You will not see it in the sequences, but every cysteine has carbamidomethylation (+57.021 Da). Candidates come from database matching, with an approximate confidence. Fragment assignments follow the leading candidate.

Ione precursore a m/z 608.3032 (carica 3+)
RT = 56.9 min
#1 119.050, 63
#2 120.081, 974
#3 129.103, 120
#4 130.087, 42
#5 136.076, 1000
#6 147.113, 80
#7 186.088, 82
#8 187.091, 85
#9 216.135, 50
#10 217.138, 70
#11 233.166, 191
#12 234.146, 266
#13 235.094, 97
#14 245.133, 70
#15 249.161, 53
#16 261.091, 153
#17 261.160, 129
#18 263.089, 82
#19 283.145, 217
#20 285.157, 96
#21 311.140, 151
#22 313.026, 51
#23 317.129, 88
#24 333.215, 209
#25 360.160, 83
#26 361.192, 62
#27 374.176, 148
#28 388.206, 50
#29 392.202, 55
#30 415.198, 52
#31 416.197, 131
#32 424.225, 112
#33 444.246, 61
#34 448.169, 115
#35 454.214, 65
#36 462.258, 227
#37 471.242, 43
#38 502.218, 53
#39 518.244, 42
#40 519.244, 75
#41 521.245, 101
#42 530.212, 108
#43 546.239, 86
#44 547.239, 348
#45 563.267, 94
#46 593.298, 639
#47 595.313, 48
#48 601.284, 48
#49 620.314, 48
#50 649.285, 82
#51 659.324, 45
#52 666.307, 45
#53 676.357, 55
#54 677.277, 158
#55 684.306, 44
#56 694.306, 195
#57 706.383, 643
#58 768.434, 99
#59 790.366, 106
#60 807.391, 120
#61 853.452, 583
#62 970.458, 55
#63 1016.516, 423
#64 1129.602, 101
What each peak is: y1 +K (147.113), y2 +S (234.146), y3 +V (333.215), y4 +E (462.258), y5 +M (593.298), y6 +I (706.383), y7 +F (853.452), y8 +Y (1016.516), y9 +I (1129.602), b2 +MM (263.089), b4 +AN (448.169), b5 +V (547.239), b6 +F (694.306), b7 +I (807.391), b8 +Y (970.458), y1-H2O (129.103), y1-NH3 (130.087), y2-H2O (216.135), y4-H2O (444.246), b5-NH3 (530.212), b6-NH3 (677.277), b7-NH3 (790.366), a2 (235.094), a5 (519.244), int AN (186.088), int IM-CO (217.138), int FI-CO (233.166), int IM (245.133), int ME (261.091), int FI (261.160), int YF-CO (283.145), int ANV (285.157), int YF (311.140), int MAN (317.129), int MEV (360.160), int IME (374.176), int FIM (392.202), int MANV (416.197), int FIY (424.225), int FIME (521.245), imm. F (120.081), imm. Y (136.076)
Candidate: MMANVFIYFIMEVSK (0.99)
PTMs: none
Mass error: +0.6 ppm
Matched intensity: 87%
Bonds covered: 12 of 14
Source protein: N-acetyllactosaminide beta-1,3-N-acetylglucosaminyltransferase 2 (B3GNT2, Q9NY97)
Observed mass: 1821.888 Da
Order not shown by the fragments: A3-N4

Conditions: Organism: Homo sapiens. The technique used to fragment the peptides was HCD.